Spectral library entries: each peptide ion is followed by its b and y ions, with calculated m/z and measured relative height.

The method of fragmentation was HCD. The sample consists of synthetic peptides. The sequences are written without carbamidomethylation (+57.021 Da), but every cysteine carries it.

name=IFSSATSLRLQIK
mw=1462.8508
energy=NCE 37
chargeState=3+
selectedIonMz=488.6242
n  M/Z  intensity  Annotation
1  147.113  92.2  y1
2  260.197  42.2  y2
3  261.160  25.0  b2
4  429.282  3.1  y7^2+
5  479.806  23.4  y8^2+
6  501.340  4.7  y4
7  515.324  21.9  y9^2+
8  558.840  40.6  y10^2+
9  602.356  76.6  y11^2+
10  657.441  20.3  y5
11  675.891  12.5  y12^2+
12  857.557  82.8  y7
13  958.604  100.0  y8
14  1029.641  71.9  y9
15  1116.674  37.5  y10
16  1203.706  17.2  y11

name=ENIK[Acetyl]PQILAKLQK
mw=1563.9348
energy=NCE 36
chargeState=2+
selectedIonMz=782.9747
n  M/Z  intensity  Annotation
1  147.113  14.0  y1
2  244.093  84.0  b2
3  275.171  8.0  y2
4  357.177  20.0  b3
5  388.255  16.0  y3
6  516.350  25.0  y4
7  519.837  18.0  y9^2+
8  527.282  3.0  b4
9  587.388  22.0  y5
10  604.890  5.0  y10^2+
11  700.472  24.0  y6
12  718.453  4.0  y12^2+
13  813.556  19.0  y7
14  941.614  8.0  y8
15  1038.667  100.0  y9
16  1208.772  13.0  y10

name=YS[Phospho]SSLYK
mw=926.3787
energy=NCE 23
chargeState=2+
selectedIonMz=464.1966
n  M/Z  intensity  Annotation
1  147.113  69.0  y1
2  310.176  48.0  y2
3  331.069  39.0  b2
4  423.260  9.0  y3
5  505.133  5.0  b4
6  510.292  31.0  y4
7  597.324  98.0  y5
8  618.217  5.0  b5
9  764.323  100.0  y6

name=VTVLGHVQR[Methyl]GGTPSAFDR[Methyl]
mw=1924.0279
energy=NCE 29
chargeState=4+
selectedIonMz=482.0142
n  M/Z  intensity  Annotation
1  189.135  30.0  y1
2  201.123  52.0  b2
3  304.162  14.0  y2
4  353.680  25.0  y6^2+
5  407.235  10.0  b12^3+
6  451.230  33.0  y3
7  485.920  34.0  y13^3+
8  504.927  34.0  y14^3+
9  522.267  29.0  y4
10  542.622  58.0  y15^3+
11  575.645  58.0  y16^3+
12  609.327  81.0  y17^3+
13  610.313  41.0  y11^2+
14  659.847  47.0  y12^2+
15  702.391  11.0  b14^2+
16  706.352  23.0  y6
17  728.376  26.0  y13^2+
18  756.887  100.0  y14^2+
19  813.429  70.0  y15^2+

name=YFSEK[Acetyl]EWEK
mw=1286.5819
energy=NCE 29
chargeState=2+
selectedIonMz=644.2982
n  M/Z  intensity  Annotation
1  147.113  5.0  y1
2  276.155  4.0  y2
3  311.139  18.0  b2
4  398.171  3.0  b3
5  462.235  11.0  y3
6  489.232  3.0  y7^2+
7  562.767  4.0  y8^2+
8  591.277  7.0  y4
9  761.383  16.0  y5
10  890.425  11.0  y6
11  977.457  100.0  y7
12  1124.526  17.0  y8